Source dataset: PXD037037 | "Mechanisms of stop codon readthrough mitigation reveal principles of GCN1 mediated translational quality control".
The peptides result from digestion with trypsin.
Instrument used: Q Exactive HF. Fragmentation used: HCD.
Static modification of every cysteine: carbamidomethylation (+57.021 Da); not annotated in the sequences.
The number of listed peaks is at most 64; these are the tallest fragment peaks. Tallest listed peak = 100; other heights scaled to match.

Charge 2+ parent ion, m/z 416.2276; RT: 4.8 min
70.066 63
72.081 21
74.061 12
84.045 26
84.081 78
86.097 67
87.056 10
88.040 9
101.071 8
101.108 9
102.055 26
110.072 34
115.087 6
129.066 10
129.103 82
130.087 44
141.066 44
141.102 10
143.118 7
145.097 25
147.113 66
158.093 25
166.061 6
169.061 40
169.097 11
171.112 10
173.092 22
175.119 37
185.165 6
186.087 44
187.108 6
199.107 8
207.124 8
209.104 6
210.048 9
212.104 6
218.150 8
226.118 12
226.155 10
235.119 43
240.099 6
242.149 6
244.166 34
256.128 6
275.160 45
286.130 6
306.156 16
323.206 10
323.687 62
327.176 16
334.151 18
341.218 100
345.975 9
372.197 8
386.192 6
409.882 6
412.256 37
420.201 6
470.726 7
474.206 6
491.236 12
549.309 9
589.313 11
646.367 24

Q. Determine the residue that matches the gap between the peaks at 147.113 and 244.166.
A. Subtraction gives 97.053, which matches the residue mass of proline (P) (97.053).

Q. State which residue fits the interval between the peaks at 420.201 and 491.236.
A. The difference is 71.035, which corresponds to alanine (A), residue mass 71.037.

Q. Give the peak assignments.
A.
* 341.218 = y3
* 129.103 = y1-H2O
* 84.081 = imm(K-NH3)
* 147.113 = y1
* 70.066 = imm(P)
* 323.687 = y6++
* 275.160 = y5++
* 130.087 = y1-NH3
* 186.087 = b2
* 235.119 = internal PH
* 169.061 = b2-NH3
* 412.256 = y4
* 110.072 = imm(H)
* 244.166 = y2
* 158.093 = a2
* 646.367 = y6
* 306.156 = internal PHA
* 491.236 = b5
* 169.097 = internal AP
* 323.206 = y3-H2O
* 87.056 = imm(N)
* 226.155 = y2-H2O
* 141.102 = internal AP-CO
* 101.108 = imm(K)
* 549.309 = y5
* 207.124 = internal PH-CO
* 372.197 = y7-NH3++
* 420.201 = b4
* 212.104 = internal NP
* 209.104 = internal HA
* 474.206 = b5-NH3

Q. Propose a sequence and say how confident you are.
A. ANPHAPPK, firm